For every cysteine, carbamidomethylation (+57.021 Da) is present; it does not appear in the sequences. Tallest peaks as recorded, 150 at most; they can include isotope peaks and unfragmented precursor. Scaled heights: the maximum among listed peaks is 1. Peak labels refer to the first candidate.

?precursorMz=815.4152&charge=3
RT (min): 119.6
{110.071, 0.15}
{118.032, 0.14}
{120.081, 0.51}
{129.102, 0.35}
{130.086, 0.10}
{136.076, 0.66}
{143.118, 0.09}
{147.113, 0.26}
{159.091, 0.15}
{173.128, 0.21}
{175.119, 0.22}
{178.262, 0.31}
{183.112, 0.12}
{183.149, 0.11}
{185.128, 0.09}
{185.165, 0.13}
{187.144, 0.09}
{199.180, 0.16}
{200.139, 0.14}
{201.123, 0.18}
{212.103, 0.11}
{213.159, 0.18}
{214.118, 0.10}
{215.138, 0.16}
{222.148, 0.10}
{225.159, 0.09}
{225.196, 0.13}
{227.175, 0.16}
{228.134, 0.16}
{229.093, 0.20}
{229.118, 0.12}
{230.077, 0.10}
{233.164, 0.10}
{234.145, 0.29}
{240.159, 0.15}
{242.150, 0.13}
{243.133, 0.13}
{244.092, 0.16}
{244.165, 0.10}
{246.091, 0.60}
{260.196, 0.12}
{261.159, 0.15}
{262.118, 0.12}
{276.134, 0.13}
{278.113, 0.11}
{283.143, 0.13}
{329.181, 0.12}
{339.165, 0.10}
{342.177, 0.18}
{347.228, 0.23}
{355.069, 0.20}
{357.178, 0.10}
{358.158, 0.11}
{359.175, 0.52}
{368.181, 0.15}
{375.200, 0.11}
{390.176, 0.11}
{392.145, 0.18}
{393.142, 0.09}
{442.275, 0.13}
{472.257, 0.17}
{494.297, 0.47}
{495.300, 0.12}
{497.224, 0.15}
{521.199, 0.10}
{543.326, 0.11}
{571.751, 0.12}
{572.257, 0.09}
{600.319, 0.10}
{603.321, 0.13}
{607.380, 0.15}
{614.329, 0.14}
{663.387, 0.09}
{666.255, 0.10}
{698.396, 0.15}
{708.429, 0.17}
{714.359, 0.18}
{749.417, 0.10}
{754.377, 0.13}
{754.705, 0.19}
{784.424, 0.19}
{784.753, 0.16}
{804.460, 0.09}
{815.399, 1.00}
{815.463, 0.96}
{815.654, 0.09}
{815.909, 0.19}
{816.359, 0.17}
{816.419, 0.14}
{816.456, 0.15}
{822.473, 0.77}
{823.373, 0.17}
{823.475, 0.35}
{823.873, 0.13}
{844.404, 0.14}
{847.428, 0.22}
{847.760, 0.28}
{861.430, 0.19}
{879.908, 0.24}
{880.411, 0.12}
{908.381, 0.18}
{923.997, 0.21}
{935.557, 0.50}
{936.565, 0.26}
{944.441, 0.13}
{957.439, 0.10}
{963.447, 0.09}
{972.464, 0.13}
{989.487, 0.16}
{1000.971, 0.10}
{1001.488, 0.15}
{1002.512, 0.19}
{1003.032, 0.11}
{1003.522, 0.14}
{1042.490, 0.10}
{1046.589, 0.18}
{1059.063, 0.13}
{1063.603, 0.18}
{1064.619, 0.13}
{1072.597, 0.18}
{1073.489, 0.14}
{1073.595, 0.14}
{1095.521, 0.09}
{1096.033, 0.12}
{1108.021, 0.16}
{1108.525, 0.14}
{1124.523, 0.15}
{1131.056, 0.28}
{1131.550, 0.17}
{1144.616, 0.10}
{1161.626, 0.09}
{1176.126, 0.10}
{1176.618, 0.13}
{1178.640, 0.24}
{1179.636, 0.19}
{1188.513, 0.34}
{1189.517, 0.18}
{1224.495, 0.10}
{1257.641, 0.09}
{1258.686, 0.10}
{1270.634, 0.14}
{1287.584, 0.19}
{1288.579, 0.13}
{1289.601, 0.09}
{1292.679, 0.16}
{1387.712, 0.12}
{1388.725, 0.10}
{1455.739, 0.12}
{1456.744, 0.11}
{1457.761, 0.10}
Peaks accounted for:
ion	m/z
y1	147.113
y2	234.145
y3	347.228
y4	494.297
y5	607.380
y6	708.429
y7	822.473
y8	935.557
y10	1178.640
y11	1292.679
y12	1455.739
b2	246.091
b3	359.175
b4	472.257
b5	600.319
b6	714.359
b7	861.430
b8	989.487
y1-18	129.102
y1-17	130.086
y7-18	804.460
y9-17	1046.589
b7-17	844.404
b8-17	972.464
int(INT)	329.181
int(DQI)	357.178
int(QNF)	390.176
int(YND)	393.142
int(QYND)	521.199
immonium F	120.081
immonium Y	136.076
y4 isotope	495.300
y7 isotope	823.475
y8 isotope	936.565
y10 isotope	1179.636
y12 isotope	1456.744
Leading candidate: MNILQNFQYNDQINTIFLSK
Probability: 99%
Molecular formula: C110H170N28O33S; Precursor mass error: +1.3 ppm; Matched intensity: 33%; Cleavages seen: 17 of 19; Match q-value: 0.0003; Protein: General transcription and DNA repair factor IIH helicase/translocase subunit XPB/SSL2 (SSL2, Q00578); Measured neutral mass: 2443.224 Da; Order not shown by the fragments: M1-N2, D11-Q12

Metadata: The material is from Saccharomyces cerevisiae. Sample details: material: recombinant full-length Sgo1 with condensin holo-complex; treatment: BS3 crosslinking; extract: gel band, GluC then trypsin digest. Digestion: trypsin. MS/MS acquired on Orbitrap Fusion Lumos.